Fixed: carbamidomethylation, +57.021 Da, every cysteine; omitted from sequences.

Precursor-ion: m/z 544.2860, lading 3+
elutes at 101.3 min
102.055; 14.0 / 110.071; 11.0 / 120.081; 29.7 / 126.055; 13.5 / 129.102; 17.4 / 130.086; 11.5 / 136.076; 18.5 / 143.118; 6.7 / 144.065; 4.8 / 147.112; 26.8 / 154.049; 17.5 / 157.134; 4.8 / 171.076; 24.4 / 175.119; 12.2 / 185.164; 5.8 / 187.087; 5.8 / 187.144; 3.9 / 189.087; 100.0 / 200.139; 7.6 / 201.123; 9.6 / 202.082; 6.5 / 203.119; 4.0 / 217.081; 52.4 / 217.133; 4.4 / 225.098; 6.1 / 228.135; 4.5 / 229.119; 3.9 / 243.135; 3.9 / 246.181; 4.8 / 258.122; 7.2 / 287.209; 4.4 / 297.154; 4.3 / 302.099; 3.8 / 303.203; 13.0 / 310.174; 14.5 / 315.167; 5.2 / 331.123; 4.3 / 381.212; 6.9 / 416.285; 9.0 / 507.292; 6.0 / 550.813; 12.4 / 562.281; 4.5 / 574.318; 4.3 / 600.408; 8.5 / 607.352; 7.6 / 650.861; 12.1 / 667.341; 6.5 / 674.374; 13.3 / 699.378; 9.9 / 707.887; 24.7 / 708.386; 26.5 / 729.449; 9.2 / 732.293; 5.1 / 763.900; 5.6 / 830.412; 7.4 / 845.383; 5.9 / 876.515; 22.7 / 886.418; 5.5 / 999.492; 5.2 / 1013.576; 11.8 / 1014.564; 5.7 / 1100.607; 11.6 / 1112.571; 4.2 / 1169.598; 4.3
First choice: SENSLSHFEALLGVK
Conf.: confident
Competing matches: none
Intensity explained: 66%
Bond coverage: 12 of 14
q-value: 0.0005
Observed mass: 1629.836 Da
Cleavage: one end was not made by the enzyme
Explained peaks:
y1	147.112
y2	246.181
y3	303.203
y4	416.285
y6	600.408
y7	729.449
y8	876.515
y9	1013.576
y9²⁺	507.292
y10	1100.607
y10²⁺	550.813
y11²⁺	607.352
y12²⁺	650.861
y13²⁺	707.887
b2	217.081
b3	331.123
y1-H2O	129.102
y1-NH3	130.086
y13-NH3²⁺	699.378
y14-NH3²⁺	763.900
a2	189.087
internal SL	201.123
internal NS	202.082
internal SH	225.098
internal NSL-H2O	297.154
internal NSL	315.167
Imm-E	102.055
Imm-H	110.071
Imm-F	120.081
y13²⁺ M+1	708.386

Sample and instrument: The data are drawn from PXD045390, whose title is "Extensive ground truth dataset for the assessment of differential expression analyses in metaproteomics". Proteins were proteolysed with trypsin. These are HCD spectra acquired on Orbitrap Exploris 480.